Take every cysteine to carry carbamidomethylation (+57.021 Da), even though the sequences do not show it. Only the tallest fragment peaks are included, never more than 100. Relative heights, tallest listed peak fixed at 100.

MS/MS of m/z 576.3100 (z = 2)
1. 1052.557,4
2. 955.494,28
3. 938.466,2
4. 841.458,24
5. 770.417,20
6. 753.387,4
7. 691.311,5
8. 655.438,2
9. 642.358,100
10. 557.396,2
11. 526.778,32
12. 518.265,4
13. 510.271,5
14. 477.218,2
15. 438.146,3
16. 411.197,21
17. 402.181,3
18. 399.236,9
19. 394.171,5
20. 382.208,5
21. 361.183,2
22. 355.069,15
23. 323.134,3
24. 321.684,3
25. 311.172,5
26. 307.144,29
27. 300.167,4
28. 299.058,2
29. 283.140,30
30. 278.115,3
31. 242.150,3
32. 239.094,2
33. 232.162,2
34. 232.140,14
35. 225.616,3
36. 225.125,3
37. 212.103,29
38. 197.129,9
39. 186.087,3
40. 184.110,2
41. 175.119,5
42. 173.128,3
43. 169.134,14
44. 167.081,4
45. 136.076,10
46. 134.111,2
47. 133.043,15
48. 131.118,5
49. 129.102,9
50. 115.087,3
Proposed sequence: VPNAQPALEGR, probability 0.99
PTMs: none
Chemical formula: C49H82N16O16
Calculated monoisotopic mass: 1150.6095 Da
Order not shown by the fragments: P6-L8
Assigned peaks: 175.119 is y1 | 232.140 is y2 | 361.183 is y3 | 642.358 is y6 | 321.684 is y6^2+ | 770.417 is y7 | 841.458 is y8 | 955.494 is y9 | 1052.557 is y10 | 526.778 is y10^2+ | 197.129 is b2 | 311.172 is b3 | 382.208 is b4 | 510.271 is b5 | 753.387 is y7-17 | 938.466 is y9-17 | 518.265 is y10-17^2+ | 169.134 is a2 | 184.110 is internal PN-28 | 186.087 is internal NA | 212.103 is internal PN | 283.140 is internal PNA | 411.197 is internal PNAQ

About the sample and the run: Source organism: Homo sapiens. Experimental condition: material: urine; clinical group: healthy; extract: protein fraction (ultrafiltration retentate, digested); fraction: fraction 3-5; method: LC-MS/MS, Q Exactive. The method of fragmentation was HCD.